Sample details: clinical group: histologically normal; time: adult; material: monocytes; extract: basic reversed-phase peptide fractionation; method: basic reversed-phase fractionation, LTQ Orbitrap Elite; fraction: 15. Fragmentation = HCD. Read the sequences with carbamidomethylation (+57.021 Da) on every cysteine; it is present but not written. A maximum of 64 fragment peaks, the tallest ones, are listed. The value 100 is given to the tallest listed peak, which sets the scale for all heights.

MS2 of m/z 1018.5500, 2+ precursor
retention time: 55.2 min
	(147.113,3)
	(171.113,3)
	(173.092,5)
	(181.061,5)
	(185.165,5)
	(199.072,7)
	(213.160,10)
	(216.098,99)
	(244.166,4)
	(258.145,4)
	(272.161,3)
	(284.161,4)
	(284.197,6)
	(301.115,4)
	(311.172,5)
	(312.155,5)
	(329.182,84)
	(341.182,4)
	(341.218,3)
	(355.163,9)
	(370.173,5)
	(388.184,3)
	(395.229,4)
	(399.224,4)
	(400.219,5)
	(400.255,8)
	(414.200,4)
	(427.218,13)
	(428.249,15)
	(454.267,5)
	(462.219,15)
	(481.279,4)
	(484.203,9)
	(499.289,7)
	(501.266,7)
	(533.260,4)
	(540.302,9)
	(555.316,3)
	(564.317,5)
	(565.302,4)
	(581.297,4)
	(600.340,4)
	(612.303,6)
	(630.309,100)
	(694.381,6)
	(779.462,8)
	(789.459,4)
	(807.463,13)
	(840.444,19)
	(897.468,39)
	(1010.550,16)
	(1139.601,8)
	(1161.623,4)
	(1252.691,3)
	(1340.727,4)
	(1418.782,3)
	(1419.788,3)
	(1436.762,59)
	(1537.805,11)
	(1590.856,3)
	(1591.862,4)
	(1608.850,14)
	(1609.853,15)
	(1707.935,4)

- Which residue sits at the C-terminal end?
  K (lysine).

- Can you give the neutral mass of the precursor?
  In daltons, 2035.085, from (m/z − 1.00728) × 2.

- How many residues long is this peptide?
  The peptide has 20 residues.

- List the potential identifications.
  SQLVATPSLELGPIPAGEEK (near certain, 99%)

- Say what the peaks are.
  y6 (630.309); b2 (216.098); b3 (329.182); y14 (1436.762); y9 (897.468); y8 (840.444); y10 (1010.550); y4 (462.219); y16 isotope (1609.853); b4 (428.249); y16 (1608.850); internal-PSLE (427.218); y15 (1537.805); internal-LV (213.160); internal-PSLEL (540.302); internal-PAGE (355.163); internal-PAGEE (484.203); a4 (400.255); y11 (1139.601); b2-NH3 (199.072); b5 (499.289); y6-H2O (612.303); internal-LVA (284.197); internal-AT (173.092); b3-H2O (311.172); b3-NH3 (312.155); internal-LV-CO (185.165); y2-H2O (258.145); internal-PIPAGE (565.302); b6 (600.340); y17 (1707.935); y16-H2O isotope (1591.862); internal-TPSL (399.224); y5 (533.260); b5-H2O (481.279); y1 (147.113); internal-VAT (272.161); y16-H2O (1590.856); internal-VA (171.113); y12 (1252.691); internal-QLV (341.218)

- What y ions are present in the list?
  y1, y4, y5, y6, y8, y9, y10, y11, y12, y14, y15, y16 and y17.